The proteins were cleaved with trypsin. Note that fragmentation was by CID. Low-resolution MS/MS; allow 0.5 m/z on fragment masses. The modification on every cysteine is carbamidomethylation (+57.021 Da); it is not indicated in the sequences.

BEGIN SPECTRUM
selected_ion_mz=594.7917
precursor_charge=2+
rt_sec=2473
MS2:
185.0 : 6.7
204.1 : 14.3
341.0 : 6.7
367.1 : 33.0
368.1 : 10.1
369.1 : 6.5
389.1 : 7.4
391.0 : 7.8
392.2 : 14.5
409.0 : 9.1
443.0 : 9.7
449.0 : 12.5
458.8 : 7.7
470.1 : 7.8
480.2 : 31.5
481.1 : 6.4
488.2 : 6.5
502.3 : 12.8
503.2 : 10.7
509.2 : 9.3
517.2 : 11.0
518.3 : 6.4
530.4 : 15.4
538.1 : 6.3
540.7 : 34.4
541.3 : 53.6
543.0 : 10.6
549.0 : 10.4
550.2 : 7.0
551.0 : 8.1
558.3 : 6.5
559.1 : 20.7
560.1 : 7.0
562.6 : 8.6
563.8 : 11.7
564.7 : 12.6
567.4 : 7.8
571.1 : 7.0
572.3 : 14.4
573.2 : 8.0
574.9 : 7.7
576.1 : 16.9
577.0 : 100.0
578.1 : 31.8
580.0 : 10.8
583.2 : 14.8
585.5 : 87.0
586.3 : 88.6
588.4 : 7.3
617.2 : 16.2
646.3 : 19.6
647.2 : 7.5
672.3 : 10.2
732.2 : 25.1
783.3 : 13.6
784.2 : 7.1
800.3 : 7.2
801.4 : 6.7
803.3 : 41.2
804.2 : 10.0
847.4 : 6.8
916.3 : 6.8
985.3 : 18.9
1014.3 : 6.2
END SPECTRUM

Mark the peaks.
- y4, 470.1
- y5 +F, 617.2
- y6 +D, 732.2
- y6++, 367.1
- y7 +A, 803.3
- y8 +I, 916.3
- y8++, 458.8
- y9++ +S, 502.3
- y11++ +GG, 559.1
- b7, 572.3
- b11, 1014.3
- y9-H2O, 985.3
- parent-H2O++, 585.5
- y7 iso1, 804.2

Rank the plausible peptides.
1. AGGSIADFTGHR	confident, 99%

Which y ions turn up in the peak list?
y4, y5, y6, y7, y8, y9 and y11.

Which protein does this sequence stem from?
Phytase AppA (appA, P07102), residues 170 to 181.

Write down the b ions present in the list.
b7 and b11.